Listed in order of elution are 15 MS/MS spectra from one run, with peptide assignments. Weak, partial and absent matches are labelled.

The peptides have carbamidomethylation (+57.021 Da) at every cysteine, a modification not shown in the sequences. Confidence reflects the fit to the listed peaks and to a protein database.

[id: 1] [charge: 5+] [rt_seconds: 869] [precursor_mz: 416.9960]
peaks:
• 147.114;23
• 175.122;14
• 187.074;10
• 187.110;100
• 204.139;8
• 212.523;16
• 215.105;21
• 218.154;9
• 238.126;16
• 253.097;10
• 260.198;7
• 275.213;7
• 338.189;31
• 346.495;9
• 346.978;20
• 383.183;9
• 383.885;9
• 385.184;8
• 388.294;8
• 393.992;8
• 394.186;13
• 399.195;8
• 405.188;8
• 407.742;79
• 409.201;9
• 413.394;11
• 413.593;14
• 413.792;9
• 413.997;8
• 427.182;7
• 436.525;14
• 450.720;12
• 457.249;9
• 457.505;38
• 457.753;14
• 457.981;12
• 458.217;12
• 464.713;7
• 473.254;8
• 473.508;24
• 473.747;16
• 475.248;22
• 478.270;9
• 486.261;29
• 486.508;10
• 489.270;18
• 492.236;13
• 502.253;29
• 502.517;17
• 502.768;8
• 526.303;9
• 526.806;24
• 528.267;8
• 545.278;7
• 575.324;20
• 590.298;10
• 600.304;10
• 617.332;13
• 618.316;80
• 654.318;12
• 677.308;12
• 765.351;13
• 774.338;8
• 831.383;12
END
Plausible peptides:
- DHRPAMGYHGQGPSDHYR (0.99)
Modifications: none | Organism: Homo sapiens | Specificity: one end was not made by the enzyme | Order taken from the database: D1-H2, P4-G7, H9-Q11, S14-D15
Marked peaks: 175.122 (y1) | 238.126 (y3(2+)) | 253.097 (b2) | 338.189 (y2) | 383.183 (b7(2+)) | 385.184 (y10(3+)) | 409.201 (b3) | 413.394 (p-H2O(5+)) | 413.593 (p-NH3(5+)) | 413.792 (p-NH3(5+)+i) | 413.997 (p-NH3(5+)+2i) | 436.525 (b12(3+)) | 458.217 (y3-NH3) | 464.713 (b8(2+)) | 475.248 (y3) | 677.308 (y5) | 765.351 (b7) | 831.383 (y7)

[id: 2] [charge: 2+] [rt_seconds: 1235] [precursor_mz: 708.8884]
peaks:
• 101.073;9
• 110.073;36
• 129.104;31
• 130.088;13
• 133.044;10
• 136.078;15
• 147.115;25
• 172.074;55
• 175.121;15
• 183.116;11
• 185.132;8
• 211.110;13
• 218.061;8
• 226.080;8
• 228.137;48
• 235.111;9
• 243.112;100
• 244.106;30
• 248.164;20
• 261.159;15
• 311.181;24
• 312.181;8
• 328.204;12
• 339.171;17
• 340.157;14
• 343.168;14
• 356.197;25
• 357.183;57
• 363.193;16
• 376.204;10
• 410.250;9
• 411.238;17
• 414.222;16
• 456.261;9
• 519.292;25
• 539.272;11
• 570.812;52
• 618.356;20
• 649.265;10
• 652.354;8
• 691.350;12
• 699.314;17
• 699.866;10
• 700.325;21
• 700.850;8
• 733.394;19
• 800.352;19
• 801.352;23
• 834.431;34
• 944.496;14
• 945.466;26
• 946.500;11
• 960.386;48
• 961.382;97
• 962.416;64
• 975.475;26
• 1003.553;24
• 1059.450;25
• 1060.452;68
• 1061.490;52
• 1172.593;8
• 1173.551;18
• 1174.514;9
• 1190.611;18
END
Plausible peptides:
- LYHGQTLETLGGK (0.65)
Marked peaks: 101.073 (immonium Q) | 110.073 (immonium H) | 129.104 (y1-H2O) | 130.088 (y1-NH3) | 136.078 (immonium Y) | 147.115 (y1) | 261.159 (y3) | 414.222 (b3) | 570.812 (y11(2+)) | 1003.553 (y10)

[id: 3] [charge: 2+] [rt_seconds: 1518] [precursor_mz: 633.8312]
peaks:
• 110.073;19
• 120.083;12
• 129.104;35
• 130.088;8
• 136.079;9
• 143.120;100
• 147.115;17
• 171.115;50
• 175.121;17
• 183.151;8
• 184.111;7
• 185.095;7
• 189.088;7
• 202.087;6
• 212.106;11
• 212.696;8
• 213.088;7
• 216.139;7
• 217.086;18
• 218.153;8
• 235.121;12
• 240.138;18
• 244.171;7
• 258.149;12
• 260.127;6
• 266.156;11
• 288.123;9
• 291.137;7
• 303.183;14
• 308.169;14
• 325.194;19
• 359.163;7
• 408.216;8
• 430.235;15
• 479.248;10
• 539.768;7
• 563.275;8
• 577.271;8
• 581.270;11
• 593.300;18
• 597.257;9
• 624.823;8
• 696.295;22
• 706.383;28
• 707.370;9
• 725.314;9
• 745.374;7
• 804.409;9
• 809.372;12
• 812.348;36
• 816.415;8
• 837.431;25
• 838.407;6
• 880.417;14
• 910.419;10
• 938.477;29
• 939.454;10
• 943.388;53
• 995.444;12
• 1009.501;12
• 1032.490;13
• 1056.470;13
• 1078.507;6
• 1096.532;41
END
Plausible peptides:
- GISATMLNASSSK (0.99)
Modifications: none | Organism: Homo sapiens | Specificity: one end was not made by the enzyme | Order taken from the database: G1-I2
Marked peaks: 129.104 (y1-H2O) | 130.088 (y1-NH3) | 143.120 (a2) | 147.115 (y1) | 171.115 (b2) | 216.139 (y2-H2O) | 240.138 (b3-H2O) | 258.149 (b3) | 260.127 (SAT internal) | 408.216 (y4) | 430.235 (b5) | 479.248 (y5) | 539.768 (y11-H2O(2+)) | 593.300 (y6) | 624.823 (p-H2O(2+)) | 706.383 (y7) | 837.431 (y8) | 938.477 (y9) | 1009.501 (y10) | 1096.532 (y11)

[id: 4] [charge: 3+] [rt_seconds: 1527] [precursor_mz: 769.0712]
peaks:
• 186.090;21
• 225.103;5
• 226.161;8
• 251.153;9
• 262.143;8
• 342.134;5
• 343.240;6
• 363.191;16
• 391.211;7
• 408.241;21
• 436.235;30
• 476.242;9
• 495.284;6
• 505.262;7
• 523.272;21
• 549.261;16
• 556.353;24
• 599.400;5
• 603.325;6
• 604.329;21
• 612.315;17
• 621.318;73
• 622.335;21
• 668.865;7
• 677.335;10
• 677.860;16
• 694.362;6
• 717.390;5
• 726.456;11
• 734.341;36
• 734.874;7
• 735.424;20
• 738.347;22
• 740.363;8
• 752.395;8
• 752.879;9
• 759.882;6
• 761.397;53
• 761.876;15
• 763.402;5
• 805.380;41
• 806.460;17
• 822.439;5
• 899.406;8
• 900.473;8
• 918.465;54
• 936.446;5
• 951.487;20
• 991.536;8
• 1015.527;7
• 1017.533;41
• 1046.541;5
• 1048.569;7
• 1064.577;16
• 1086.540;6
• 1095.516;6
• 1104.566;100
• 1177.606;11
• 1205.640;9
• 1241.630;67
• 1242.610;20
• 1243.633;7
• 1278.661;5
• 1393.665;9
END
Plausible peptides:
- KPHLMSQELPEDWDKQPVK (0.85)
Modifications: none | Organism: Homo sapiens | Specificity: one end was not made by the enzyme | Order taken from the database: K1-P2, H3-S6, P10-E11, D12-D14, K15-Q16, P17-K19
Marked peaks: 226.161 (b2) | 342.134 (PED internal) | 343.240 (y3) | 476.242 (b8(2+)) | 599.400 (y5) | 612.315 (y10-H2O(2+)) | 621.318 (y10(2+)) | 668.865 (y11-H2O(2+)) | 677.335 (b6-NH3) | 677.860 (y11(2+)) | 694.362 (b6) | 763.402 (p-NH3(3+)) | 822.439 (b7) | 951.487 (b8) | 1015.527 (y8) | 1046.541 (b9-H2O) | 1064.577 (b9) | 1241.630 (y10)

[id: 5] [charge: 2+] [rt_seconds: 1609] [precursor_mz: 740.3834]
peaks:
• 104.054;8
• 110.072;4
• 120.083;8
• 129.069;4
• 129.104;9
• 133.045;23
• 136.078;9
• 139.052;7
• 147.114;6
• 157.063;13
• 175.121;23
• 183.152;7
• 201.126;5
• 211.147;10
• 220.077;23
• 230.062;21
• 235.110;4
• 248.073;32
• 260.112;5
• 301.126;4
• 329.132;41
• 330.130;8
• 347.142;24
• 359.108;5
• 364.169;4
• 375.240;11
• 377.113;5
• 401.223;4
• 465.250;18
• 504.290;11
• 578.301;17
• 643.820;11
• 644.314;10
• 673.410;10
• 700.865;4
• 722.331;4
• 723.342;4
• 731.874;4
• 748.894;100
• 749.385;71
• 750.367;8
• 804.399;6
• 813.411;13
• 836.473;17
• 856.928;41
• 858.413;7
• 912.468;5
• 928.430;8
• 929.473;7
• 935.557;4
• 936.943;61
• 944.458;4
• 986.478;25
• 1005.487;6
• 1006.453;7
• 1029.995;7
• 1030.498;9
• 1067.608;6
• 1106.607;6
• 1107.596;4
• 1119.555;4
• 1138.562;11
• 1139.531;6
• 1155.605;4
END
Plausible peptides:
- MNQGNVYGQITVR (0.80)
Marked peaks: 104.054 (immonium M) | 136.078 (immonium Y) | 175.121 (y1) | 375.240 (y3) | 673.410 (y6) | 731.874 (p-NH3(2+)) | 836.473 (y7) | 1106.607 (y10)

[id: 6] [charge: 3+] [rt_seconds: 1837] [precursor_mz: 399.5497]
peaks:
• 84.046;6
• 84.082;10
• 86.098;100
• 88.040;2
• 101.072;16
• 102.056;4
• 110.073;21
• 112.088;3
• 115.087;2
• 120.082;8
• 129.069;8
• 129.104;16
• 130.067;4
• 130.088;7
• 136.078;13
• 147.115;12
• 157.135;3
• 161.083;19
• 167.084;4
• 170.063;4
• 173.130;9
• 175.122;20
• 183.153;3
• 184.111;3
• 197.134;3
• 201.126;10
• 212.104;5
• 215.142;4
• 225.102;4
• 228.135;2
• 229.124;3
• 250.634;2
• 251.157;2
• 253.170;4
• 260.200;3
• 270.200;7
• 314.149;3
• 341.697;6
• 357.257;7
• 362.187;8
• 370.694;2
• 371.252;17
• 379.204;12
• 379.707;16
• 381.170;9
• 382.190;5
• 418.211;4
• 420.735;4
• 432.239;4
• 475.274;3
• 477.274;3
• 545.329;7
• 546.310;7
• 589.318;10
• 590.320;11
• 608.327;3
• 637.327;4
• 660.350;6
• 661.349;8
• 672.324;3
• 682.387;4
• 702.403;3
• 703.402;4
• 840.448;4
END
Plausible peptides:
- GADLSAHLWAR (0.80)
Marked peaks: 86.098 (immonium L/I) | 88.040 (immonium D) | 101.072 (a2) | 110.073 (immonium H) | 112.088 (immonium R-NH3) | 129.069 (b2) | 175.122 (y1) | 341.697 (y5(2+)) | 420.735 (y7(2+)) | 432.239 (y3) | 477.274 (y8(2+)) | 545.329 (y4) | 682.387 (y5) | 840.448 (y7)

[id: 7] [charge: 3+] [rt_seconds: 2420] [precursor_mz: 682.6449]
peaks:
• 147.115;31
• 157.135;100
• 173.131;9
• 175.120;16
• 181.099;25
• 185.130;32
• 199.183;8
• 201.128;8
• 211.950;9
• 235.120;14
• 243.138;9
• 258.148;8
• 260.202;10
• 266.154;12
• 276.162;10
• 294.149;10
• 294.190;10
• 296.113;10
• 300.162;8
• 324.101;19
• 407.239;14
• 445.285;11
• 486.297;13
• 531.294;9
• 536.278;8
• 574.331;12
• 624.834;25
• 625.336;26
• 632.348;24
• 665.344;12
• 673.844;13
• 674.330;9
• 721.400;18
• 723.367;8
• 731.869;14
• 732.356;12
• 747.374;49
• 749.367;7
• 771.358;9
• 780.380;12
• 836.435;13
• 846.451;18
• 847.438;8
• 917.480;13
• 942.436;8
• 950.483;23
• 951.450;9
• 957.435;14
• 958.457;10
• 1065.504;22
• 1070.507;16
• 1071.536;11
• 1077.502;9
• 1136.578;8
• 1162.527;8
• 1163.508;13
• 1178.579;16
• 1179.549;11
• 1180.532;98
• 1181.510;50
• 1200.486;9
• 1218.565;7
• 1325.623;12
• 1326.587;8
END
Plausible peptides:
- YCYPHFTCAVDTENIR (0.99)
Modifications: only the fixed ones | Specificity: one end was not made by the enzyme | Order taken from the database: Y1-C2, P4-H5, E13-I15
Marked peaks: 175.120 (y1) | 266.154 (y4(2+)) | 296.113 (a2) | 324.101 (b2) | 531.294 (y4) | 632.348 (y5) | 747.374 (y6) | 771.358 (y13-H2O(2+)) | 780.380 (y13(2+)) | 846.451 (y7) | 917.480 (y8) | 1077.502 (y9) | 1178.579 (y10) | 1200.486 (b9) | 1325.623 (y11)

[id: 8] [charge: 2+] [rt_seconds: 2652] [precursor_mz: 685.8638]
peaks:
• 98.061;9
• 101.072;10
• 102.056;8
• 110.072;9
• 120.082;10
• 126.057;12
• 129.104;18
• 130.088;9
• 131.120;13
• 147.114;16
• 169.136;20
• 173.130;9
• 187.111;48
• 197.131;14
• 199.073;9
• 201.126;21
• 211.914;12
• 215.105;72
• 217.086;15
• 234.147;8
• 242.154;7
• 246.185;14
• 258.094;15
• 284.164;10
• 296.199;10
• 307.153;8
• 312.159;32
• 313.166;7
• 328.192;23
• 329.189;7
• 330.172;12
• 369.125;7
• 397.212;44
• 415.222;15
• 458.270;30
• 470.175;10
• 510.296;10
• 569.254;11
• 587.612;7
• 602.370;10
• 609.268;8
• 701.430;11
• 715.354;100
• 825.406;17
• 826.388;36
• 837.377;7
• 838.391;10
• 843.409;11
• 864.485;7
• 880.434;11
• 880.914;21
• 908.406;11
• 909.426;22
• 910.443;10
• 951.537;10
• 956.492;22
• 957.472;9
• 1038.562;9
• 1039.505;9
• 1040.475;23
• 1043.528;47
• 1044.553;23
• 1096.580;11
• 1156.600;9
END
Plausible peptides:
- DVISIQPCPDVK (0.99)
Modifications: only the fixed ones | Organism: Homo sapiens | Specificity: one end was not made by the enzyme | Order taken from the database: D1-V2, P7-C8, P9-D10
Marked peaks: 101.072 (immonium Q) | 129.104 (y1-H2O) | 130.088 (y1-NH3) | 147.114 (y1) | 173.130 (IS-CO internal) | 187.111 (a2) | 201.126 (IS internal) | 215.105 (b2) | 242.154 (IQ internal) | 246.185 (y2) | 258.094 (PC internal) | 312.159 (PDV internal) | 328.192 (b3) | 397.212 (b4-H2O) | 415.222 (b4) | 458.270 (y4) | 470.175 (PCPD internal) | 510.296 (b5-H2O) | 715.354 (y6) | 825.406 (y7-H2O) | 826.388 (y7-NH3) | 843.409 (y7) | 956.492 (y8) | 1043.528 (y9) | 1156.600 (y10)

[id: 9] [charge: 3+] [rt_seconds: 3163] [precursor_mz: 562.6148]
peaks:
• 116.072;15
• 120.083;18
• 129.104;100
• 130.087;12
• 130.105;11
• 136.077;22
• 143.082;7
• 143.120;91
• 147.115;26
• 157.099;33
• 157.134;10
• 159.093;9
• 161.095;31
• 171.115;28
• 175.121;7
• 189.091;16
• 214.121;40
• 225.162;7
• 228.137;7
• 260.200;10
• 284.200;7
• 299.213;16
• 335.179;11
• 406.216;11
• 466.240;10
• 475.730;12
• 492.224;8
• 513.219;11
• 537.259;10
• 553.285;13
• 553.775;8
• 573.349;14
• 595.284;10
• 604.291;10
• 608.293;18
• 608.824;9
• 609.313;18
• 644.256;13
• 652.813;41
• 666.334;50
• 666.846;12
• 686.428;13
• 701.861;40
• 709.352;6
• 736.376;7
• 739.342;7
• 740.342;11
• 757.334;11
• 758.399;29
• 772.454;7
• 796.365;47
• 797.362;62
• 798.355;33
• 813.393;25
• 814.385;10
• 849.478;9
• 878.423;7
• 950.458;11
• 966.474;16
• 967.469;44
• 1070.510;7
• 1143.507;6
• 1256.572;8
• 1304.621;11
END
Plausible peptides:
- HMLPGAEHFAEYAGR (0.90)
Modifications: none | Organism: Homo sapiens | Specificity: one end was not made by the enzyme | Order taken from the database: H1-M2, G5-E7, Y12-G14
Marked peaks: 120.083 (immonium F) | 136.077 (immonium Y) | 175.121 (y1) | 466.240 (y4) | 475.730 (y8(2+)) | 537.259 (b10-H2O(2+)) | 595.284 (y5) | 604.291 (y11(2+)) | 652.813 (y12(2+)) | 666.334 (y6) | 709.352 (y13(2+)) | 796.365 (y7-NH3) | 813.393 (y7) | 950.458 (y8) | 1304.621 (y12)

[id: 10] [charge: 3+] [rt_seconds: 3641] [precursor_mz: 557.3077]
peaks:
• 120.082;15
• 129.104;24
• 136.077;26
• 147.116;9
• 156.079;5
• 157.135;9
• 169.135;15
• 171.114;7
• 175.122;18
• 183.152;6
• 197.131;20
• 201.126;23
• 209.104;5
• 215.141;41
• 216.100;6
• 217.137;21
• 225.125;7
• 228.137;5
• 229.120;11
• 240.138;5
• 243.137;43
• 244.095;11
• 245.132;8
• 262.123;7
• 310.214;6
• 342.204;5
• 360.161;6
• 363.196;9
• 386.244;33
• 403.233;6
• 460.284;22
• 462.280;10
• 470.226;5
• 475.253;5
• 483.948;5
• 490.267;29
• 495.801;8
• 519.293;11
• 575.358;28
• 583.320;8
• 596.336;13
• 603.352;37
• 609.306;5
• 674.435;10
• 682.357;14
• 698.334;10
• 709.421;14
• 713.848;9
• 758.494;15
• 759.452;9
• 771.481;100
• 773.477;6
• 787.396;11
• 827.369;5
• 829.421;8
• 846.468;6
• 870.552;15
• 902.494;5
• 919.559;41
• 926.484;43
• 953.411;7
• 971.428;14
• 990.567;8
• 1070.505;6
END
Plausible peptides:
- YGPTNFAPIINHVAR (0.85)
Modifications: none | Organism: Homo sapiens | Specificity: one end was not made by the enzyme | Order taken from the database: Y1-F6, P8-I9, N11-A14
Marked peaks: 120.082 (immonium F) | 136.077 (immonium Y) | 175.122 (y1) | 460.284 (y8(2+)) | 495.801 (y9(2+)) | 596.336 (y5) | 709.421 (y6) | 919.559 (y8)

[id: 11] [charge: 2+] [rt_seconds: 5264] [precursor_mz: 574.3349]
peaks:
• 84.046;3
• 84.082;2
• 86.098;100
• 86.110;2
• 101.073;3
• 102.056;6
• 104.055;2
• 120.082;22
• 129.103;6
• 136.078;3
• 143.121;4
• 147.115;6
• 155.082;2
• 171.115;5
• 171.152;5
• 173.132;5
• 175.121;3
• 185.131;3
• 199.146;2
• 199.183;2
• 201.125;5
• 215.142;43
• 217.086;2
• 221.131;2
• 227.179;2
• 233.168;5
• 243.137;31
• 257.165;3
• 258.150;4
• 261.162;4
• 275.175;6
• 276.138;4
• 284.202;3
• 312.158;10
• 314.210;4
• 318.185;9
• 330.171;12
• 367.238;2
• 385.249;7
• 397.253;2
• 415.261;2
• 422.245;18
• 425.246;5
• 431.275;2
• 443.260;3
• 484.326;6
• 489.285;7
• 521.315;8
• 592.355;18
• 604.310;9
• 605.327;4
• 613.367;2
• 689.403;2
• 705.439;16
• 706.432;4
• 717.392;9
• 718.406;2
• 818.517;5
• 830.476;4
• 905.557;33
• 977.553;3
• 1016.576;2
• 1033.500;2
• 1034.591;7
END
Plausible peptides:
- GIFLIDGVTGR (0.80)
Marked peaks: 86.098 (immonium L/I) | 120.082 (immonium F) | 143.121 (a2) | 171.115 (b2) | 175.121 (y1) | 258.150 (GVT internal) | 318.185 (b3) | 431.275 (b4) | 489.285 (y5) | 604.310 (y6) | 717.392 (y7) | 830.476 (y8) | 977.553 (y9)

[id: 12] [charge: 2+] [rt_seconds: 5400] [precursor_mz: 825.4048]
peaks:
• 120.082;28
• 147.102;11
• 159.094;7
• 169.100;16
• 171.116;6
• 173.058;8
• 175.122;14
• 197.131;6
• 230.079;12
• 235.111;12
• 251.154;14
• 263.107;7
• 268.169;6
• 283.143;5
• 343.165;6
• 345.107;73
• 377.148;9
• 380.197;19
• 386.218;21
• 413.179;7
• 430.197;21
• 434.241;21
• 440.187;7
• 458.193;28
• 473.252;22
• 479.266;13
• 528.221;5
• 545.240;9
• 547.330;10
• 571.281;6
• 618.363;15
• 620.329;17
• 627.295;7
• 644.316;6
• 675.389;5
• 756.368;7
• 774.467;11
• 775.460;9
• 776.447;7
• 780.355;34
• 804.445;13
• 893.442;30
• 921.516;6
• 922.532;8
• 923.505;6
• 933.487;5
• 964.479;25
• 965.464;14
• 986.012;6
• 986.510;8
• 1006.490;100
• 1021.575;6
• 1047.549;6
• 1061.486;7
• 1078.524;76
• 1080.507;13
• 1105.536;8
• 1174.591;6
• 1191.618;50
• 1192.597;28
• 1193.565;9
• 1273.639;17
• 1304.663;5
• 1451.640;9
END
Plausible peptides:
- DFNPAVPLAENFCR (0.50)
Marked peaks: 120.082 (immonium F) | 175.122 (y1) | 235.111 (a2) | 263.107 (b2) | 268.169 (PAV internal) | 283.143 (NPA internal) | 377.148 (b3) | 528.221 (b5-NH3) | 545.240 (b5) | 627.295 (b6-NH3) | 644.316 (b6) | 1006.490 (y8) | 1105.536 (y9) | 1273.639 (y11)

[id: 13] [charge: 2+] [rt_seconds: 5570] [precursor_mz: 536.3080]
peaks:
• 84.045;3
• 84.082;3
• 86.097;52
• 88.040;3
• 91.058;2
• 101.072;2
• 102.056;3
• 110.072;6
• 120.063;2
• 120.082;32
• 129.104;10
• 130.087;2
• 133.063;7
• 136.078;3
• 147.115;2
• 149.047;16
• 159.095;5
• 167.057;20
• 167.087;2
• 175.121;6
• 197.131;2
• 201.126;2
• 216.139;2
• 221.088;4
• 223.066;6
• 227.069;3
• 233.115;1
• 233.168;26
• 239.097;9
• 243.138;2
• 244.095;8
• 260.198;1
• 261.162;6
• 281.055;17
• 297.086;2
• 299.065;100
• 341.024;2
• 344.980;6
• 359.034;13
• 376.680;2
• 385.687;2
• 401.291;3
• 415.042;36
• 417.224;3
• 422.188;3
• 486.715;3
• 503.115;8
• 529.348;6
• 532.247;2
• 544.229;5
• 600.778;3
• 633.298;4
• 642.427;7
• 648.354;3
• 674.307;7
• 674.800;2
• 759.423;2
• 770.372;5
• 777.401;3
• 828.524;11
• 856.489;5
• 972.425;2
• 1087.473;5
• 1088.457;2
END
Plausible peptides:
- DQWLQLLR (0.65)
Marked peaks: 84.045 (immonium Q-NH3) | 86.097 (immonium L/I) | 88.040 (a1) | 101.072 (immonium Q) | 159.095 (immonium W) | 175.121 (y1) | 227.069 (b2-NH3) | 244.095 (b2) | 401.291 (y3) | 529.348 (y4) | 642.427 (y5) | 828.524 (y6)

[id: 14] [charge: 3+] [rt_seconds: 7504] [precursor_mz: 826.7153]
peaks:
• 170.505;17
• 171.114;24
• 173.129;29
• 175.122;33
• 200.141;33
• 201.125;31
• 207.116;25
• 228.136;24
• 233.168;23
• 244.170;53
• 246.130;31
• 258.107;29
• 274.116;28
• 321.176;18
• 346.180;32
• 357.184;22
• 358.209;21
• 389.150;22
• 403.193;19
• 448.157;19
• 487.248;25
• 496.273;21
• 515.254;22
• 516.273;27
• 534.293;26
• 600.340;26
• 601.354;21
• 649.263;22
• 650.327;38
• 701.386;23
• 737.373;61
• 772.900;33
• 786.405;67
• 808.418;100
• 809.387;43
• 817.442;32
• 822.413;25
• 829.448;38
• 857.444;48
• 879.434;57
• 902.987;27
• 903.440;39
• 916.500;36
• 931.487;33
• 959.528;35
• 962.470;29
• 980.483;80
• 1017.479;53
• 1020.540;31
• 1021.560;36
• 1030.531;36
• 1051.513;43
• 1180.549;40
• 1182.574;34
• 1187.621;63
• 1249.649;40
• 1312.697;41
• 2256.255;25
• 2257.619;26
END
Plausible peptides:
- LSGTSSNYVEEMYCAWLENPK (0.90)
Modifications: only the fixed ones | Organism: Homo sapiens | Specificity: one end was not made by the enzyme | Order taken from the database: L1-S2, G3-M12, P20-K21
Marked peaks: 173.129 (a2) | 201.125 (b2) | 244.170 (y2) | 358.209 (y3) | 487.248 (y4) | 515.254 (b6-H2O) | 600.340 (y5) | 786.405 (y6) | 857.444 (y7) | 1017.479 (y8) | 1180.549 (y9)

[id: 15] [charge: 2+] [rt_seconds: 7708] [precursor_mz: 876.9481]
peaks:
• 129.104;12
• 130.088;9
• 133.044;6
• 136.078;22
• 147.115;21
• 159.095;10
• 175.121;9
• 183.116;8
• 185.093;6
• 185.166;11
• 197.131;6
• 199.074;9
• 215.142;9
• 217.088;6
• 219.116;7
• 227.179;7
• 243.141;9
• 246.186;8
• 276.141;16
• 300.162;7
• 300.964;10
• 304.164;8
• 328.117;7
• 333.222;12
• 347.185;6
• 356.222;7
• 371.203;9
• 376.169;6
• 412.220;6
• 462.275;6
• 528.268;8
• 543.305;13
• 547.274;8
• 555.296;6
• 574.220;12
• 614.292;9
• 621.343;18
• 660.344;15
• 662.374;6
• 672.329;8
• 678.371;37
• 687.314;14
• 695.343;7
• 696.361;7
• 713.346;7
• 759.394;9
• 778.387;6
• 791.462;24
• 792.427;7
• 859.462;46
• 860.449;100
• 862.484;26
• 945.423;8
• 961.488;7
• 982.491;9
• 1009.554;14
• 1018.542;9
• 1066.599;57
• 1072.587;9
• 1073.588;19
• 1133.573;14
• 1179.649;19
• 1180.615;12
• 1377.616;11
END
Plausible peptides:
- DTENNLGFALGPMFVK (0.99)
Modifications: none | Organism: Homo sapiens | Specificity: one end was not made by the enzyme | Order taken from the database: D1-T2, E3-N5, P12-F14
Marked peaks: 129.104 (y1-H2O) | 130.088 (y1-NH3) | 147.115 (y1) | 199.074 (b2-H2O) | 217.088 (b2) | 246.186 (y2) | 328.117 (b3-H2O) | 376.169 (PMF internal) | 574.220 (b5) | 621.343 (y5) | 678.371 (y6) | 687.314 (b6) | 791.462 (y7) | 862.484 (y8) | 1009.554 (y9) | 1066.599 (y10) | 1179.649 (y11)

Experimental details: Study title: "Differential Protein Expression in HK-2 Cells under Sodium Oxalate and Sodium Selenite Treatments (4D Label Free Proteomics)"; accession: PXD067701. Origin (species): Homo sapiens. Sample conditions: strain: HK-2; material: cells; treatment: sodium oxalate. Enzyme used for proteolysis: trypsin. The mass spectrometer used was Q Exactive, with HCD as the fragmentation method.